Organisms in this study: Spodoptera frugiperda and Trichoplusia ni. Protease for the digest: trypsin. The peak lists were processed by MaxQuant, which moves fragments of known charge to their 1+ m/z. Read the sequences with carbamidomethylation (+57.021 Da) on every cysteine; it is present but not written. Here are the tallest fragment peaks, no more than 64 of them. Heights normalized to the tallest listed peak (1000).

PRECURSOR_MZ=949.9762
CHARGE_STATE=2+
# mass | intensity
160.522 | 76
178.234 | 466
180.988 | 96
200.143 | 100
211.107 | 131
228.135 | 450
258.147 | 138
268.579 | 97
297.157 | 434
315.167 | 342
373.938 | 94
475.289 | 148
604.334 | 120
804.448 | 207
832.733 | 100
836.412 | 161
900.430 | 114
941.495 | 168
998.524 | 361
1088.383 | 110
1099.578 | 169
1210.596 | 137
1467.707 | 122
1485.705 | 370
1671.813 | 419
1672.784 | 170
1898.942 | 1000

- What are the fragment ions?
  200.14	a2
211.11	b2-NH3
228.14	b2
258.15	y2-NH3
297.16	b3-H2O
315.17	b3
475.29	y4
604.33	y5
804.45	y7
836.41	y15++
900.43	y16++
941.50	y8
998.52	y9
1099.58	y10
1210.60	y11-NH3
1467.71	y13-H2O
1485.71	y13
1671.81	y15
1898.94	precursor

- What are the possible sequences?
  #1 VQSVEEQTGHSIESLQK	0.99

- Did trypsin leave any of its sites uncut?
  Zero.

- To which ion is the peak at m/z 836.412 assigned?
  The peak at m/z 836.412 is the ion y15++, which here means the last 15 residues (SVEEQTGHSIESLQK), charge 2+.